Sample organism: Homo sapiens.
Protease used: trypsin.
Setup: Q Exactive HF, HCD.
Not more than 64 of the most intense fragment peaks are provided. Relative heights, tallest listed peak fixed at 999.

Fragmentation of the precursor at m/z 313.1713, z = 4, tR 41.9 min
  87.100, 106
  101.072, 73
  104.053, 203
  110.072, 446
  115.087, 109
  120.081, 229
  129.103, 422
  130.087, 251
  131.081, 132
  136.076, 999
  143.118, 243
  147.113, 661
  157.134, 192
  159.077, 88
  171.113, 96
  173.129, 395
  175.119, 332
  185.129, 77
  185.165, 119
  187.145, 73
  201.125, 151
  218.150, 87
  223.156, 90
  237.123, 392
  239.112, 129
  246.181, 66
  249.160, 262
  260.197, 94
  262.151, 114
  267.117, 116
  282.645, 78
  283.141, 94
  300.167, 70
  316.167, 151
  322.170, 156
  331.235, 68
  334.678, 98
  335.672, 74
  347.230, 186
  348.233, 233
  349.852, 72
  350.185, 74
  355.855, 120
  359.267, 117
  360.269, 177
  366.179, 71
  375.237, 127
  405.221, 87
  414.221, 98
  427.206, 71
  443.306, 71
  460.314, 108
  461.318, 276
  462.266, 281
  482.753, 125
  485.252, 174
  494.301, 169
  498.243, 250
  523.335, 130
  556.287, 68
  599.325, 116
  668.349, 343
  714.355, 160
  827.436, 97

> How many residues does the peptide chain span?
A total of 11 residues.

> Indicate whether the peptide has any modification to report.
No modification to report.

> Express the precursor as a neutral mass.
Multiplying (m/z − 1.00728) by 4 gives a neutral mass of 1248.656 Da.

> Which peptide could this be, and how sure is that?
ALTHIDHSLSR
Certainty: high

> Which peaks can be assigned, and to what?
175.119 (y1); 262.151 (y2); 375.237 (y3); 462.266 (y4); 599.325 (y5); 300.167 (y5^2); 714.355 (y6); 827.436 (y7); 414.221 (y7^2); 482.753 (y8^2); 322.170 (y8^3); 355.855 (y9^3); 185.129 (b2); 405.221 (b4-H2O); 157.134 (a2); 366.179 (internal HID); 110.072 (H immonium)

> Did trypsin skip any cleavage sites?
No site was missed.